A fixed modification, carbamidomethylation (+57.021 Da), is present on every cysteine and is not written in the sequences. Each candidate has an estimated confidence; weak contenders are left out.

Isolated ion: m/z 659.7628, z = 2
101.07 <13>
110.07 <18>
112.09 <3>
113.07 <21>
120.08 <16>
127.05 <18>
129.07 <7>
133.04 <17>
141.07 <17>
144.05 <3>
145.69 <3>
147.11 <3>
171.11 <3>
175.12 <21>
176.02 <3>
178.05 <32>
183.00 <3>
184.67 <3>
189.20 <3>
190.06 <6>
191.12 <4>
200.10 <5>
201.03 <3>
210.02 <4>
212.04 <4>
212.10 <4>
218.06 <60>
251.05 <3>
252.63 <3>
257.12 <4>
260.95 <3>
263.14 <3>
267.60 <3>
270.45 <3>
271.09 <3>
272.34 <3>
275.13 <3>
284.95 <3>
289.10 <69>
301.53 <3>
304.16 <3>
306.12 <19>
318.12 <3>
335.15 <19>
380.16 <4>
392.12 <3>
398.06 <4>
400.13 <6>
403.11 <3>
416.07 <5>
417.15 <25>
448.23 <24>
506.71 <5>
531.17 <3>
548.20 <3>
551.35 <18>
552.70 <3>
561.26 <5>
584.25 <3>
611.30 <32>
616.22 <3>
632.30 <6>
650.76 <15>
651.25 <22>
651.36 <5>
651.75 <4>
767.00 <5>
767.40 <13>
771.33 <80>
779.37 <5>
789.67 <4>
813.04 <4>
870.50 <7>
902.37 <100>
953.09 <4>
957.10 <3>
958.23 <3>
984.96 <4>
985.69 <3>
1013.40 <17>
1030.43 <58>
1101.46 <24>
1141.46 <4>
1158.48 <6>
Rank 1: CGAQMCYLCR
Confidence: firm, 99%
Modified residues: only the fixed ones | Molecular formula: C51H83N17O16S4 | Calculated mass: 1317.5087 Da | Bonds covered: 9 of 9 | Species: Homo sapiens | Observed mass: 1317.511 Da | Order not shown by the fragments: none
Explained peaks:
101.07 imm Q
112.09 imm R-NH3
129.07 internal-GA
133.04 a1
175.12 y1
190.06 a2
200.10 internal-AQ
218.06 b2
257.12 internal-GAQ
271.09 b3-H2O
289.10 b3
318.12 y2-NH3
335.15 y2
400.13 b4-NH3
417.15 b4
448.23 y3
531.17 b5-NH3
548.20 b5
611.30 y4
650.76 precursor-H2O++
651.25 precursor-NH3++
771.33 y5
902.37 y6
1013.40 y7-NH3
1030.43 y7
1101.46 y8
1141.46 y9-NH3
1158.48 y9

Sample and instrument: Species of origin: Homo sapiens. Experimental condition: strain: U2OS; material: cells; method: Q Exactive HF. Digestion: trypsin. Note that fragmentation was by HCD.